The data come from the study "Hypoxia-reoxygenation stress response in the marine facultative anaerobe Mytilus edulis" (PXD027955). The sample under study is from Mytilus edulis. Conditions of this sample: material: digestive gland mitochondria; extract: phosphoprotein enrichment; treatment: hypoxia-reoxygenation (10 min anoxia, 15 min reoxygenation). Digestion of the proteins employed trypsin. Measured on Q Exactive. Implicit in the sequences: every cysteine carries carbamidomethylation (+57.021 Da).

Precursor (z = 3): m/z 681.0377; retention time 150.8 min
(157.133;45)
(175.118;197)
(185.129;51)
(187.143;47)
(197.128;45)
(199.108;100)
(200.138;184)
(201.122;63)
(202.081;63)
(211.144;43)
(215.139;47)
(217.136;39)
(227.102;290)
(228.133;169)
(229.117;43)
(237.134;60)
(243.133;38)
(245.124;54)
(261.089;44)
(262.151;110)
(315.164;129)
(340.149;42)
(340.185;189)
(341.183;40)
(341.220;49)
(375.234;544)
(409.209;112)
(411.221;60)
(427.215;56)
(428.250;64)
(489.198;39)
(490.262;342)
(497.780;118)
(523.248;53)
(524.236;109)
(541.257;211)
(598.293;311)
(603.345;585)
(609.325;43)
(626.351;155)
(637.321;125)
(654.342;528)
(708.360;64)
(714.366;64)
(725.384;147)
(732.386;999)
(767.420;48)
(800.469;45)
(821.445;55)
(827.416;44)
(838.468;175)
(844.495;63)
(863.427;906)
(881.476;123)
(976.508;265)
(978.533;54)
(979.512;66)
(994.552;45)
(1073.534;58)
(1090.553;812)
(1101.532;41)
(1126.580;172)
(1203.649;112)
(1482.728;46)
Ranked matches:
#1 IAPEISNLINLMELDISR (confidence 0.99)
Formula: C89H153N23O29S
Calculated mass: 2040.0925 Da
Share of listed intensity explained: 79%
Backbone bonds with an ion: 13 of 17
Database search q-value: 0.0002
Organism: Mytilus edulis
Observed mass: 2040.091 Da
Residues whose order the peaks leave open: I1-A2, P3-E4, I5-N7
Labelled peaks:
732.386,y6
863.427,y7
1090.553,y9
603.345,y5
375.234,y3
654.342,PEISNL internal
490.262,y4
227.102,PE internal
976.508,y8
541.257,PEISN internal
175.118,y1
340.185,PEI internal
200.138,NL-28 internal
838.468,b8
228.133,NL internal
725.384,b7
315.164,ISN internal
1203.649,y10
262.151,y2
199.108,PE-28 internal
428.250,ISNL internal
708.360,b7-17
201.122,IS internal
202.081,SN internal
411.221,b4
1073.534,y9-17
427.215,PEIS internal
821.445,b8-17
245.124,y2-17
185.129,b2
341.220,NLI internal
215.139,EI-28 internal
157.133,a2
261.089,ME internal
229.117,LD internal
489.198,MELD internal
243.133,EI internal